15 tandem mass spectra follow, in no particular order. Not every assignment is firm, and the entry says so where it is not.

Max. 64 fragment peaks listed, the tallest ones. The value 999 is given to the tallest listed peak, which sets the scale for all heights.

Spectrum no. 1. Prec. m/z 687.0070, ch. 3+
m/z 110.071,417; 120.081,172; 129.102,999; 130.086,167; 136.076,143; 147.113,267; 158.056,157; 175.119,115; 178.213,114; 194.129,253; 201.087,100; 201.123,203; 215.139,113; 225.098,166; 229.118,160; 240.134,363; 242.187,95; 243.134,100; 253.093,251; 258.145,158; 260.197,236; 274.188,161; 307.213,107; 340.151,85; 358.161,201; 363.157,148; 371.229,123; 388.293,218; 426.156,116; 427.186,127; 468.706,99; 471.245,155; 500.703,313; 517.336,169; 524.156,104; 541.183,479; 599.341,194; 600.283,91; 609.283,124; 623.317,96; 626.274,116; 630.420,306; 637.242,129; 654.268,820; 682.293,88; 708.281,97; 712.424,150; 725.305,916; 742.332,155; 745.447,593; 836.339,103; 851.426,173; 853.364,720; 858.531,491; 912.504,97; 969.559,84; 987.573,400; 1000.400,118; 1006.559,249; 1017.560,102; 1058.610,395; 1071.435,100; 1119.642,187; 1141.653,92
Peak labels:
147.113: y1
260.197: y2
388.293: y3
517.336: y4
630.420: y5
745.447: y6
858.531: y7
987.573: y8
1058.610: y9
426.156: b3
541.183: b4
654.268: b5
725.305: b6
363.157: b6²⁺
853.364: b7
427.186: b7²⁺
1000.400: b8
500.703: b8²⁺
1071.435: b9
129.102: y1-H2O
130.086: y1-NH3
242.187: y2-H2O
307.213: y5-NH3²⁺
969.559: y8-H2O
1141.653: y10-CH4SO
524.156: b4-NH3
637.242: b5-NH3
708.281: b6-NH3
836.339: b7-NH3
626.274: a5
201.087: AE internal
201.123: DL-CO internal
215.139: EI-CO internal
225.098: HD-CO internal
229.118: DL internal
240.134: EK-H2O internal
243.134: EI internal
253.093: HD internal
258.145: EK internal
340.151: EID-H2O internal
358.161: EID internal
371.229: LEK internal
471.245: EIDL internal
110.071: immonium H
Plausible peptides: {"(ac)-N(deam)MHDLAQM(ox)AEIDLEKIK with an M+1 precursor": 0.90}
Mods: acetylation on the N-terminus, deamidation on N1 and oxidation on M8
Calculated monoisotopic mass: 2056.9809 Da

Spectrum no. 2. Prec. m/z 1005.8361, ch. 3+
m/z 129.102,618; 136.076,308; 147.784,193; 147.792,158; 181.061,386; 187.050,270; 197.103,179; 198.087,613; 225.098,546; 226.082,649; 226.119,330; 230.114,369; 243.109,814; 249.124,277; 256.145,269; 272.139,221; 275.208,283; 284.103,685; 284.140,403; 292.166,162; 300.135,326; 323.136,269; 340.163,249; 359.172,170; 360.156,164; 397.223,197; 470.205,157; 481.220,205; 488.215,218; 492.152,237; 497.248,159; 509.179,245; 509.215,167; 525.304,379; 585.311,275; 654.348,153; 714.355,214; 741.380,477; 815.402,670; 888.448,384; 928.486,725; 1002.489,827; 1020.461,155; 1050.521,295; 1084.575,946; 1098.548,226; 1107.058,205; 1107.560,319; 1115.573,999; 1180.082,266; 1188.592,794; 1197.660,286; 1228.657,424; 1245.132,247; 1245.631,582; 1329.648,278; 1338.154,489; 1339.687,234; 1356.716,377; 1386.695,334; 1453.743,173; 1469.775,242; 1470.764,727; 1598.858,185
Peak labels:
275.208: y2
525.304: y4
654.348: y5
741.380: y6
888.448: y7
1002.489: y8
1115.573: y9
1228.657: y10
1356.716: y11
1470.764: y12
1598.858: y13
1050.521: y17²⁺
1107.058: y18²⁺
1188.592: y19²⁺
1245.132: y20²⁺
1386.695: y22²⁺
243.109: b2
340.163: b3
129.102: y1-H2O
1098.548: y9-NH3
1339.687: y11-NH3
1453.743: y12-NH3
1180.082: y19-NH3²⁺
225.098: b2-H2O
226.082: b2-NH3
323.136: b3-NH3
509.215: b4-NH3
256.145: PW-CO internal
284.140: PW internal
292.166: YK internal
397.223: PWI internal
136.076: immonium Y
1107.560: y18²⁺+i
1245.631: y20²⁺+i
Plausible peptides: {"QNPWIYLNEEEKNQILNFSESYKK with an M+1 precursor": 0.90}
Mods: none
Calculated monoisotopic mass: 3013.4822 Da

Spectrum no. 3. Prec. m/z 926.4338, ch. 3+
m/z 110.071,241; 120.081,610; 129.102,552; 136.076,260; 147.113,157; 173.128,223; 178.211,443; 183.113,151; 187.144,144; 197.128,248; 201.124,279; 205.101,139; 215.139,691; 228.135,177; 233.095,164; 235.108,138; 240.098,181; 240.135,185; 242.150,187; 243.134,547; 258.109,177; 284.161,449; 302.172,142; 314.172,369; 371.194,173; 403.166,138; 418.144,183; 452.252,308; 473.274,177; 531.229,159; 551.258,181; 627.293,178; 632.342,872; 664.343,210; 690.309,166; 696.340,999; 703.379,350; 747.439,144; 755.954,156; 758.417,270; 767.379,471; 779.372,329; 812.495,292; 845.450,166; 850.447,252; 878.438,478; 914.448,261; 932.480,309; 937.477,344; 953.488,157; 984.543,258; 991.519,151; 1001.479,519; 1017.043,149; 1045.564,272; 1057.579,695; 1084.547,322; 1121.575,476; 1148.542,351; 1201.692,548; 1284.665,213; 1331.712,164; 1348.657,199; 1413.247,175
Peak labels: none
Plausible peptides: no peptide assigned

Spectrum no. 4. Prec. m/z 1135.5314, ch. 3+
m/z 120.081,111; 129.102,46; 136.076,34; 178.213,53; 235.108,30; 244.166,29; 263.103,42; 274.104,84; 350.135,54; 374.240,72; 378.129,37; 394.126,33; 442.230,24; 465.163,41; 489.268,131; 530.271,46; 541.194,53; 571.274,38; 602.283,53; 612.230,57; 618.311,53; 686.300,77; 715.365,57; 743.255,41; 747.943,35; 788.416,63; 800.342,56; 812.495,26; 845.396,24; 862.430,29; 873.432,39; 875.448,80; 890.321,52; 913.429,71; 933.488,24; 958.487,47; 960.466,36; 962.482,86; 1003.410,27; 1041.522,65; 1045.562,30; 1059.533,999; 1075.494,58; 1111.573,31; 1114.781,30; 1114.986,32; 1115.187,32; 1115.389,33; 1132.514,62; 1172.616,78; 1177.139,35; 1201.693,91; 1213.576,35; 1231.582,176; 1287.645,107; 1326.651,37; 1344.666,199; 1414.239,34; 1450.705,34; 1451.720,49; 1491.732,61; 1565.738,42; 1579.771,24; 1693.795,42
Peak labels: none
Plausible peptides: no reliable match

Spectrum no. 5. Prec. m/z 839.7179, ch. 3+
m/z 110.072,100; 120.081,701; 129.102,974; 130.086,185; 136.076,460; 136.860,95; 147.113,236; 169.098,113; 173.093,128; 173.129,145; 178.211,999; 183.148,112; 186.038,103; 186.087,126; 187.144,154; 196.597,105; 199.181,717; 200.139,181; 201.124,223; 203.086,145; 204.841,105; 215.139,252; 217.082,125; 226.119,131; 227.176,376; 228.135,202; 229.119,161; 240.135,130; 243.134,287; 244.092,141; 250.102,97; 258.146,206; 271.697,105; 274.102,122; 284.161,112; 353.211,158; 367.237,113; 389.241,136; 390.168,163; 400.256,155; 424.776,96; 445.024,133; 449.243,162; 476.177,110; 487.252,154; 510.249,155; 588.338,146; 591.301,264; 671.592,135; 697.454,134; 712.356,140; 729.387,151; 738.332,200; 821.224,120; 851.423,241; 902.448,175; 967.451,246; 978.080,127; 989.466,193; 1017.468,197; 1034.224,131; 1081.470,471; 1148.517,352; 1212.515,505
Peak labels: none
Plausible peptides: no reliable match

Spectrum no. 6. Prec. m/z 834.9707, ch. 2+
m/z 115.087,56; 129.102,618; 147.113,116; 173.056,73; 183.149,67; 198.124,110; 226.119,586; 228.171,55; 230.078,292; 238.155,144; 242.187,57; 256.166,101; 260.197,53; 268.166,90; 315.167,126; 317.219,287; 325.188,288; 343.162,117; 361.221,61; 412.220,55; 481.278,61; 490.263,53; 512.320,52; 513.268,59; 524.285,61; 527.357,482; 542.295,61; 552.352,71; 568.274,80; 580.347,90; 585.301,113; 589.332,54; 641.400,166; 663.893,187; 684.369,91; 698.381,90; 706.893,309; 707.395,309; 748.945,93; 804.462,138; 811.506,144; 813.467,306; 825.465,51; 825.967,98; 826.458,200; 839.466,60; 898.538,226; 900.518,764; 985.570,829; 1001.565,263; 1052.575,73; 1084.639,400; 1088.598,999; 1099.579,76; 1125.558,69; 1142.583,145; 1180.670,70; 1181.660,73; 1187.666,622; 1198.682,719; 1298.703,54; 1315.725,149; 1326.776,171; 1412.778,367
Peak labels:
147.113: y1
260.197: y2
317.219: y3
527.357: y5
641.400: y6
811.506: y8
898.538: y9
985.570: y10
1084.639: y11
1198.682: y12
1326.776: y13
663.893: y13²⁺
748.945: y15²⁺
129.102: y1-H2O
242.187: y2-H2O
1180.670: y12-H2O
1181.660: y12-NH3
825.465: p-H2O²⁺
825.967: p-NH3²⁺
268.166: PIG internal
325.188: INP internal
826.458: p-NH3²⁺+i
Plausible peptides: {"(ac)-EGLKNVSSGINPIGIK with an M+1 precursor": 0.99}
Mods: acetylation on the N-terminus
Calculated monoisotopic mass: 1666.9254 Da

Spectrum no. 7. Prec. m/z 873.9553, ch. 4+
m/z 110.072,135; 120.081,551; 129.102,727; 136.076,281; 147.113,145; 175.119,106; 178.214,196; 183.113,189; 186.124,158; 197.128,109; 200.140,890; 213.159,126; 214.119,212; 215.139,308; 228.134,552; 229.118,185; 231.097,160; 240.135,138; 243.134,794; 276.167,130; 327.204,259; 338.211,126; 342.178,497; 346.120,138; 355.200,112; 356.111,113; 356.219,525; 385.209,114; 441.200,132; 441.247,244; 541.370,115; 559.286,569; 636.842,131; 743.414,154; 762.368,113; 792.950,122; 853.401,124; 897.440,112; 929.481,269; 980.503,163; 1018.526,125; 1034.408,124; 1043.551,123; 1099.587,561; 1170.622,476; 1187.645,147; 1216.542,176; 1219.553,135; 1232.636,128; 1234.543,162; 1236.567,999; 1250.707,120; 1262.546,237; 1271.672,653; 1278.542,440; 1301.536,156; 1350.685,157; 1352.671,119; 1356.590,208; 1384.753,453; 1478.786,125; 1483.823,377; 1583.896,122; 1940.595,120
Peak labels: none
Plausible peptides: no confident match

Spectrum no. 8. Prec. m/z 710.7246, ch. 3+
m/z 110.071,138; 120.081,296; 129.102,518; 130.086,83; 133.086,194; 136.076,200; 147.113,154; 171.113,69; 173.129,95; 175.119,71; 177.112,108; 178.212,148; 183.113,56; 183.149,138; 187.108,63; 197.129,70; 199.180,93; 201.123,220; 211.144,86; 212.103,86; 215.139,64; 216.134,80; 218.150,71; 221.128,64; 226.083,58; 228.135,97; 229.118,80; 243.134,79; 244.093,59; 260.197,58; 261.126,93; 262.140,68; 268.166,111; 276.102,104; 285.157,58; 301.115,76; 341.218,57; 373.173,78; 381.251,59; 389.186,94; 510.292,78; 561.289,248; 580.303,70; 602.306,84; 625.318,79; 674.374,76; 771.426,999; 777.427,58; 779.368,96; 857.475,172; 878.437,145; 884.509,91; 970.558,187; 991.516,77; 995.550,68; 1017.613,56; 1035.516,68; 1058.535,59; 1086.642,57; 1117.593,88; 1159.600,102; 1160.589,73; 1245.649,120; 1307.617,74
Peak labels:
147.113: y1
262.140: y2
561.289: y5
674.374: y6
771.426: y7
884.509: y8
1159.600: y10
580.303: y10²⁺
216.134: b2
857.475: b8
970.558: b9
1117.593: b10
1245.649: b11
129.102: y1-H2O
130.086: y1-NH3
373.173: y3-H2O
995.550: y9-NH3
268.166: PIG internal
381.251: IPIG internal
389.186: LM(ox)Q internal
510.292: PIGLE internal
625.318: PIGLED internal
1160.589: y10+i
Plausible peptides: {"SKLDLNSVLM(ox)QIPIGLEDK with an M+1 precursor": 0.99}
Mods: oxidation on M10
Calculated monoisotopic mass: 2128.1450 Da

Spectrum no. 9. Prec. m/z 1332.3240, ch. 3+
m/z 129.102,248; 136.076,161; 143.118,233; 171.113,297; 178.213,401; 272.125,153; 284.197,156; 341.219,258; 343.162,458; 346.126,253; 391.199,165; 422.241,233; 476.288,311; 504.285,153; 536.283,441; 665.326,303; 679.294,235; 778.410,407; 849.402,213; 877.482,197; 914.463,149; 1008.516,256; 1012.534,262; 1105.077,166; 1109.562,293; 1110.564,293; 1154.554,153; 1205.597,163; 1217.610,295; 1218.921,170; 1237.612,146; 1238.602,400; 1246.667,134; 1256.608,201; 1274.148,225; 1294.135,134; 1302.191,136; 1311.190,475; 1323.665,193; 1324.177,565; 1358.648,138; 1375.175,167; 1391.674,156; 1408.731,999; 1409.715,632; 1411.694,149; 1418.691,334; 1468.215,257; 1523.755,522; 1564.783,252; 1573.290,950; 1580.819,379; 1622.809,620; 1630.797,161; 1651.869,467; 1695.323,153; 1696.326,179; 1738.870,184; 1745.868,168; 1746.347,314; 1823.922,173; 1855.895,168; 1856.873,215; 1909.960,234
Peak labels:
422.241: y4
536.283: y5
665.326: y6
778.410: y7
877.482: y8
1008.516: y9
1109.562: y10
1238.602: y11
1408.731: y13
1523.755: y14
1622.809: y15
1909.960: y18
1217.610: y23²⁺
1274.148: y24²⁺
1375.175: y26²⁺
1418.691: y27²⁺
1468.215: y28²⁺
1573.290: y30²⁺
1630.797: y31²⁺
1695.323: y32²⁺
1855.895: y35²⁺
1237.612: y35³⁺
171.113: b2
284.197: b3
341.219: b4
504.285: b5
849.402: b8
129.102: y1-H2O
1391.674: y13-NH3
1564.783: y30-NH3²⁺
143.118: a2
476.288: a5
272.125: VDG internal
346.126: TED internal
136.076: immonium Y
1110.564: y10+i
1409.715: y13+i
Plausible peptides: {"GILGYTEDPIVSSDIKGN(deam)SHSSIVDGLETMVLENGFAK with an M+1 precursor": 0.99}
Mods: deamidation on N18
Calculated monoisotopic mass: 3992.9565 Da

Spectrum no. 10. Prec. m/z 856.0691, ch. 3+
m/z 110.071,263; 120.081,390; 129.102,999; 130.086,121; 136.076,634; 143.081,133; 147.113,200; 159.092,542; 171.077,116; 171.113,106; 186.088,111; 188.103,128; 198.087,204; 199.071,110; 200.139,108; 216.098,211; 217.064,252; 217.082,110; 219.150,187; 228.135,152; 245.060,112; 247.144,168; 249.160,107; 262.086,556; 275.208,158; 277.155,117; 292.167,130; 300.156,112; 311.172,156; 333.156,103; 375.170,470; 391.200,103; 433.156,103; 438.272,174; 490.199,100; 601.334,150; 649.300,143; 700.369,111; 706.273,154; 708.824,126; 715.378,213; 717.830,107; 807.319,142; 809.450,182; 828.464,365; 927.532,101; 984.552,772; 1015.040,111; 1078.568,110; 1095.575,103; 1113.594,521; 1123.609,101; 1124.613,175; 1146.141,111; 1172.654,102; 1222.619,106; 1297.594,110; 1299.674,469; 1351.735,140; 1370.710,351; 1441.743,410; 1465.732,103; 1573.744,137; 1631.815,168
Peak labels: none
Plausible peptides: no reliable match

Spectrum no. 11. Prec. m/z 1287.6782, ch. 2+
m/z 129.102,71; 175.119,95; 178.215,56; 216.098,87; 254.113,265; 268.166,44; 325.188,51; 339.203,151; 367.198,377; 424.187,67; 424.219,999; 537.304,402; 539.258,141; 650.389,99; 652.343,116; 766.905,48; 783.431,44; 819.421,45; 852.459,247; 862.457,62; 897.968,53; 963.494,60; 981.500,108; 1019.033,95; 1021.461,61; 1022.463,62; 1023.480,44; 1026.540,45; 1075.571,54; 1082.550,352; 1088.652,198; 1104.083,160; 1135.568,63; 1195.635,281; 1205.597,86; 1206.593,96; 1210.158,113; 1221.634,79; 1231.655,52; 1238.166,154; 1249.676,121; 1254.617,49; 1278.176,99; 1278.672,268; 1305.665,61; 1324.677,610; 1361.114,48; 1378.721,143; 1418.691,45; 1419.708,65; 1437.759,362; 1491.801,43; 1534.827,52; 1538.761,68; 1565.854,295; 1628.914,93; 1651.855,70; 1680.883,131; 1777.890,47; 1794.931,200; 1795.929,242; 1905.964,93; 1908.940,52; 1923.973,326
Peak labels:
175.119: y1
539.258: y4
652.343: y5
852.459: y7
981.500: y8
1082.550: y9
1195.635: y10
1324.677: y11
1437.759: y12
1565.854: y13
783.431: y13²⁺
1680.883: y14
1794.931: y15
897.968: y15²⁺
1923.973: y16
1019.033: y17²⁺
1075.571: y18²⁺
1104.083: y19²⁺
254.113: b3
367.198: b4
424.219: b5
537.304: b6
650.389: b7
1249.676: b12
1378.721: b13
1491.801: b14
963.494: y8-H2O
1777.890: y15-NH3
1905.964: y16-H2O
339.203: a4
1278.176: p-H2O²⁺
1278.672: p-NH3²⁺
268.166: GPL internal
325.188: GPLG internal
1795.929: y15+i
Plausible peptides: {"(ac)-GGPLGLLENDKIELTESLINSYR with an M+1 precursor": 0.99}
Mods: acetylation on the N-terminus
Calculated monoisotopic mass: 2572.3384 Da

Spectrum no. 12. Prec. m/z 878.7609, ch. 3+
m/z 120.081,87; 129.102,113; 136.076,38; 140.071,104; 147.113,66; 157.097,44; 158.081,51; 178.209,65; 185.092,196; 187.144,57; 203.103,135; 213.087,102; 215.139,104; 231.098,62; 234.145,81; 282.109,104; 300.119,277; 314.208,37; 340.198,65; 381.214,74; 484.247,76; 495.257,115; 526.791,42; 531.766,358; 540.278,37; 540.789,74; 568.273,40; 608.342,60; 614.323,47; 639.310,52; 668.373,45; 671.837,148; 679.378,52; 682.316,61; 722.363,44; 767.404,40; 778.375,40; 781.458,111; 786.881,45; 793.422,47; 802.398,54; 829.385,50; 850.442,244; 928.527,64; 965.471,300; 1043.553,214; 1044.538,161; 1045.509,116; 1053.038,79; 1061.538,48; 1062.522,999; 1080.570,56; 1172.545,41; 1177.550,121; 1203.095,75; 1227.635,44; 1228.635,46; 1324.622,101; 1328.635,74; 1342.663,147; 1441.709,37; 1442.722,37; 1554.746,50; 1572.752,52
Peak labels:
147.113: y1
234.145: y2
381.214: y3
495.257: y4
608.342: y5
679.378: y6
793.422: y7
850.442: y8
965.471: y9
1062.522: y10
531.766: y10²⁺
1177.550: y11
1324.622: y12
1053.038: y19²⁺
231.098: b2
1572.752: b14
786.881: b14²⁺
129.102: y1-H2O
213.087: b2-H2O
1554.746: b14-H2O
778.375: b14-NH3²⁺
203.103: a2
157.097: PS-CO internal
185.092: PS internal
282.109: PSD-H2O internal
300.119: PSD internal
340.198: PNK internal
568.273: PN(deam)GNAL internal
639.310: PSDPNK internal
668.373: PNKKAE internal
120.081: immonium F
Plausible peptides: {"ETPSDPNKKAEIFDPN(deam)GNALNFSK": 0.98}
Mods: deamidation on N16
Calculated monoisotopic mass: 2633.2609 Da

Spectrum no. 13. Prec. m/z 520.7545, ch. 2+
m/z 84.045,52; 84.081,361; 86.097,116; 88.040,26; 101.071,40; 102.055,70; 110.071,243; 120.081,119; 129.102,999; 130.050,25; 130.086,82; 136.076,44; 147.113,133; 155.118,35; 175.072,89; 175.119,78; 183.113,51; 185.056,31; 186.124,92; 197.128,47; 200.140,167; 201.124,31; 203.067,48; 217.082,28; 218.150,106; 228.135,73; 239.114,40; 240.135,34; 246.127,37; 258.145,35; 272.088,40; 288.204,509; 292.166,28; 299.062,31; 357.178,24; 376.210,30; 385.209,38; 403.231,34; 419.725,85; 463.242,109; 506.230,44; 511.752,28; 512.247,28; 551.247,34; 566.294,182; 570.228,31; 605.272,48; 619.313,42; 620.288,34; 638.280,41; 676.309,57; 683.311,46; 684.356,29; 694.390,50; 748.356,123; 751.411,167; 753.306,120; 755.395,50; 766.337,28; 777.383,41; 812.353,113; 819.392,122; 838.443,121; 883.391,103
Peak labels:
175.119: y1
288.204: y2
403.231: y3
566.294: y4
694.390: y5
751.411: y6
376.210: y6²⁺
838.443: y7
419.725: y7²⁺
463.242: y8²⁺
203.067: b2
638.280: b6
753.306: b7
185.056: b2-H2O
272.088: b3-H2O
88.040: a1
175.072: a2
511.752: p-H2O²⁺
84.081: immonium K-NH3
86.097: immonium L/I
136.076: immonium Y
512.247: p-H2O²⁺+i
Plausible peptides: {"N(deam)SSGKYDLR": 0.99}
Mods: deamidation on N1
Calculated monoisotopic mass: 1039.4934 Da

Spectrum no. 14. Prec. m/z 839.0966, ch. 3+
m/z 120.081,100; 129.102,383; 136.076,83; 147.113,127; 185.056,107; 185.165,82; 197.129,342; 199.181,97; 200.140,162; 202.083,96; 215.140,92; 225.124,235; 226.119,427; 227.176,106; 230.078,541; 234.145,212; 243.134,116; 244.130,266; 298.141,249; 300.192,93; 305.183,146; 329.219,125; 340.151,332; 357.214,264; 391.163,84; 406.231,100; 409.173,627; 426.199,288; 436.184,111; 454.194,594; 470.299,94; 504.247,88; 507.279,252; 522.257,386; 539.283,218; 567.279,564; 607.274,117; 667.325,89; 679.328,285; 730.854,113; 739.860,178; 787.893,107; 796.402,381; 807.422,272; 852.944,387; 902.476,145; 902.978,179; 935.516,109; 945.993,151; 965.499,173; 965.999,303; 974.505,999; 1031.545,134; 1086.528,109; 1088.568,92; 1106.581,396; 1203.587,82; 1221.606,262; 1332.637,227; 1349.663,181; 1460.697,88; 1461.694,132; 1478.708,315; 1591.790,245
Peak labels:
147.113: y1
234.145: y2
305.183: y3
406.231: y4
507.279: y5
679.328: y7
807.422: y8
935.516: y9
1106.581: y11
1221.606: y12
1349.663: y13
1478.708: y14
739.860: y14²⁺
1591.790: y15
796.402: y15²⁺
852.944: y16²⁺
902.476: y17²⁺
945.993: y18²⁺
974.505: y19²⁺
225.124: b2
340.151: b3
454.194: b4
567.279: b5
129.102: y1-H2O
1031.545: y10-H2O
1088.568: y11-H2O
1332.637: y13-NH3
1460.697: y14-H2O
1461.694: y14-NH3
730.854: y14-H2O²⁺
787.893: y15-NH3²⁺
965.499: y19-H2O²⁺
965.999: y19-NH3²⁺
436.184: b4-H2O
607.274: b6-NH3
197.129: a2
426.199: a4
539.283: a5
199.181: IL-CO internal
202.083: DN-CO internal
215.140: LE-CO internal
226.119: GSV-H2O internal
227.176: IL internal
230.078: DN internal
243.134: LE internal
244.130: GSV internal
300.192: SVI internal
357.214: IGSV internal
902.978: y17²⁺+i
Plausible peptides: {"(pyro)-EIDNIGSVILEQDGNKKGDTTASK with an M+1 precursor": 0.99}
Mods: cyclisation to pyroglutamate on the N-terminus
Calculated monoisotopic mass: 2513.2609 Da

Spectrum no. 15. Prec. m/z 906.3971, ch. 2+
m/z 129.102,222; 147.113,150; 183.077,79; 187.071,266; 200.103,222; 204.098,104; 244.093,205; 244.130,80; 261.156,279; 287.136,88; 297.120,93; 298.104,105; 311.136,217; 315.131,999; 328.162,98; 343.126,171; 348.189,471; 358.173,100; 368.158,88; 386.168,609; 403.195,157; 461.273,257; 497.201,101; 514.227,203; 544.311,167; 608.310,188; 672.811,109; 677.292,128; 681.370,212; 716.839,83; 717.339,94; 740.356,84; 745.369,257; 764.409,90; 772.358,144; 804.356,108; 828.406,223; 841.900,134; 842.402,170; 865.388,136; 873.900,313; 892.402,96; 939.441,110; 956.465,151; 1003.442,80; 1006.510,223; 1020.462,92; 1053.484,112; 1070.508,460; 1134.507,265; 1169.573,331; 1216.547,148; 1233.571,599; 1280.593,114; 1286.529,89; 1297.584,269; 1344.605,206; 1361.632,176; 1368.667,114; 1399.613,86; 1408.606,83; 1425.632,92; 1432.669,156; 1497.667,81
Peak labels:
147.113: y1
261.156: y2
348.189: y3
461.273: y4
608.310: y5
745.369: y6
892.402: y7
1020.462: y8
1134.507: y9
1425.632: y11
187.071: b2
315.131: b3
386.168: b4
514.227: b5
677.292: b6
129.102: y1-H2O
244.130: y2-NH3
544.311: y5-CH4SO
681.370: y6-CH4SO
828.406: y7-CH4SO
956.465: y8-CH4SO
1003.442: y8-NH3
1070.508: y9-CH4SO
1233.571: y10-CH4SO
1361.632: y11-CH4SO
1408.606: y11-NH3
1432.669: y12-CH4SO
804.356: y13-NH3²⁺
297.120: b3-H2O
298.104: b3-NH3
368.158: b4-H2O
497.201: b5-NH3
1286.529: b11-CH4SO
1399.613: b12-CH4SO
287.136: a3
358.173: a4
873.900: p-CH4SO²⁺
200.103: QA internal
244.093: DQ internal
328.162: QAQ internal
Plausible peptides: {"ADQAQYNQM(ox)HM(ox)LSNK with an M+1 precursor": 0.99}
Mods: oxidation on M9 and oxidation on M11
Calculated monoisotopic mass: 1809.7774 Da

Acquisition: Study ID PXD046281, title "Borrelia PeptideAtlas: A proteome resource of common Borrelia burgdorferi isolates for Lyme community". Sample origin: Borreliella burgdorferi.